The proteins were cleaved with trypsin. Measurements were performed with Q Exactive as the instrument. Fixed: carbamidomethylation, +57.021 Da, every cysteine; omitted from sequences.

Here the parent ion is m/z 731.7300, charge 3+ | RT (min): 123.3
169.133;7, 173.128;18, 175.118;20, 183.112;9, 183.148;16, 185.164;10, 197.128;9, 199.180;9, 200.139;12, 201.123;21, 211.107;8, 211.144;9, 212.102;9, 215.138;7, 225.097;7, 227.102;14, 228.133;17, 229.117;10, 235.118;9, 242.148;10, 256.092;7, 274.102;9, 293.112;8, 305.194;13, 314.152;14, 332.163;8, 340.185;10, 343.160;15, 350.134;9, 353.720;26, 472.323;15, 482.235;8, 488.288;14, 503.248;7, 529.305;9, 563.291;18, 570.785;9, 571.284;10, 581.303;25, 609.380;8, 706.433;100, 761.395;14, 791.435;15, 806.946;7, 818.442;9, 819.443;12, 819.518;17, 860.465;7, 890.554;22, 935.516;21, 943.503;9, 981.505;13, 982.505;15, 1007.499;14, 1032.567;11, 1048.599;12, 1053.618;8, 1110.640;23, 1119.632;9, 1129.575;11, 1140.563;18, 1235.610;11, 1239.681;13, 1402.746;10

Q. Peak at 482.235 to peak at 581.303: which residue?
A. Taking the difference yields 99.068, in agreement with valine (V), residue mass 99.068.

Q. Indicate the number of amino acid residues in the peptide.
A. The peptide is 20 residues long.

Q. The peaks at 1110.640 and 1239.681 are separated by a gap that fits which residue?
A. Between the peaks lies a gap of 129.041, matching glutamate (E), for which the residue mass is 129.043.

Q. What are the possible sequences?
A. GVSHTVPIYEGYALPHAILR
ID confidence: 99%

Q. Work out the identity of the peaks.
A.
- internal-VP-CO, 169.13
- internal-TV-CO, 173.13
- y1, 175.12
- internal-TV-H2O, 183.11
- internal-PI-CO, 183.15
- internal-VP, 197.13
- internal-TV, 201.12
- internal-PI, 211.14
- internal-SH, 225.10
- internal-PH, 235.12
- internal-YE, 293.11
- y5²⁺, 305.19
- internal-YEG, 350.13
- y6²⁺, 353.72
- y4, 472.32
- b5, 482.24
- internal-PIYE, 503.25
- b6-H2O, 563.29
- b11²⁺, 570.79
- b11²⁺ 13C, 571.28
- b6, 581.30
- y5, 609.38
- y6, 706.43
- b8, 791.44
- y14²⁺, 806.95
- y7, 819.52
- y8, 890.55
- y9, 1053.62
- y10, 1110.64
- b11, 1140.56
- y11, 1239.68
- y12, 1402.75

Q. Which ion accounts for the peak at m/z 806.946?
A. Identity of m/z 806.946: y14²⁺ - the last 14 residues (PIYEGYALPHAILR), charge 2+.

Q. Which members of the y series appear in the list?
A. y1, y4, y5, y6, y7, y8, y9, y10, y11, y12 and y14.

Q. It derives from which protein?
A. Actin, non-muscle 6.2 (LOC115581364, A0A671UDE5), residues 158 to 177; it is shared, with other genes numbering 1.